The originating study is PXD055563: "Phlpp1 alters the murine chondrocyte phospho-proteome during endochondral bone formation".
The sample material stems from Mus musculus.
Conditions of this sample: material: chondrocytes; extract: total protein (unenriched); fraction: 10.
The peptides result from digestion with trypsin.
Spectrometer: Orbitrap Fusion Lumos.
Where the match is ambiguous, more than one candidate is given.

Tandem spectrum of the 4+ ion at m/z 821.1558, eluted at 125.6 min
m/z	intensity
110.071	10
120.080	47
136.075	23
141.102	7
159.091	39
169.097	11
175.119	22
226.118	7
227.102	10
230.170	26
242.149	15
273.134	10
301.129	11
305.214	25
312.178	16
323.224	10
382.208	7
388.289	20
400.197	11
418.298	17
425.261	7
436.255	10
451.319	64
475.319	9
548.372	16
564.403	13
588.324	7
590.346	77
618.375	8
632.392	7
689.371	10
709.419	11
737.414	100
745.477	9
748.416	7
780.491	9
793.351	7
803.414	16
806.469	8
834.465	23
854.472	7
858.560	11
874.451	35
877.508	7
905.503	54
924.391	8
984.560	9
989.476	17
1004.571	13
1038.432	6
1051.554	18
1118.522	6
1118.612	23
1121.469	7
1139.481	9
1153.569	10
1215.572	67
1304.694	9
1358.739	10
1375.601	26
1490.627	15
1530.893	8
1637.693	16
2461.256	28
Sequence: (tmtpro)-GLDFPAVNWVLQFDC(cam)PEDANTYIHR [0.95]
Mass error: +0.1 ppm
Bond coverage: 21 of 24
Protein: Probable ATP-dependent RNA helicase DDX10 (Ddx10, Q80Y44)
Position in protein: 378-402
Organism: Mus musculus
Precursor neutral mass: 3280.594 Da
Matched peaks: 737.41 = b4; 590.35 = b3; 1215.57 = y10; 905.50 = b6; 120.08 = immonium F; 159.09 = immonium W; 874.45 = y7; 1375.60 = y11; 305.21 = cleaved tag; 1118.61 = b8; 136.08 = immonium Y; 834.47 = b5; 175.12 = y1; 989.48 = y8; 312.18 = y2; 1637.69 = y13; 803.41 = y6; 1490.63 = y12; 242.15 = internal LQ; 1004.57 = b7; 400.20 = internal VNW; 709.42 = a4; 301.13 = internal NW; 169.10 = internal PA; 110.07 = immonium H; 273.13 = internal NW-CO; 689.37 = y5; 227.10 = internal PE; 475.32 = b2; 1304.69 = b9; 806.47 = a5; 382.21 = internal PAVN; 877.51 = a6; 588.32 = y4; 425.26 = y3; 141.10 = internal PA-CO; 1118.52 = y9